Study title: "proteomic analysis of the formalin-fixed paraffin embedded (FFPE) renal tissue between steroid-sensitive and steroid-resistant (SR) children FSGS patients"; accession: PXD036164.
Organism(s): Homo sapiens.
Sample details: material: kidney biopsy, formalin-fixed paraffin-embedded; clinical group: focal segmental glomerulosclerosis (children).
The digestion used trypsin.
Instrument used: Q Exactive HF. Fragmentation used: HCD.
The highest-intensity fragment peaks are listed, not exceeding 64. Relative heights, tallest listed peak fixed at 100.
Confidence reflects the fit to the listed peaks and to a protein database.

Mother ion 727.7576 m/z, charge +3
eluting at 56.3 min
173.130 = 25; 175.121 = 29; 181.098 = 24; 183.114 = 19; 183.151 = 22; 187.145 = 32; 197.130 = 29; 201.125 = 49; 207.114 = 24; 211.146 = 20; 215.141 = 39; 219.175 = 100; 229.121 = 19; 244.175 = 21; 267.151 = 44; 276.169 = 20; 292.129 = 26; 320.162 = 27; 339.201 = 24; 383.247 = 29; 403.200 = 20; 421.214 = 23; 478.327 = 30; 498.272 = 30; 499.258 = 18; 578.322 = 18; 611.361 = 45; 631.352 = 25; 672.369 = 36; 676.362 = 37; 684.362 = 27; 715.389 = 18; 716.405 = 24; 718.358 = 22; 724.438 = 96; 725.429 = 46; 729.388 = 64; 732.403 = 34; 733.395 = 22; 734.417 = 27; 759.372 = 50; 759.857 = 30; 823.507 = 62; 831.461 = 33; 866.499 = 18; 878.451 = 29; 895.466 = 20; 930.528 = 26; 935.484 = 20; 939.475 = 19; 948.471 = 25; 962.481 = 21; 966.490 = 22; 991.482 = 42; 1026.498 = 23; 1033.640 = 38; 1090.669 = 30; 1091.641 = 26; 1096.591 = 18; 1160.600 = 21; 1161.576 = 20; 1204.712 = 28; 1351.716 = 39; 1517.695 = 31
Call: LTYK[Formyl]TVSGVNGPLVILDHVK
P(correct): 0.75
Observed mass: 2180.251 Da
Fragment ions:
383.247,y3
498.272,y4
611.361,y5
724.438,y6
823.507,y7
1033.640,y9
1090.669,y10
1204.712,y11
215.141,b2
734.417,b6
878.451,b8
197.130,b2-18
716.405,b6-18
187.145,a2
403.200,int TYK[Formyl]-18
421.214,int TYK[Formyl]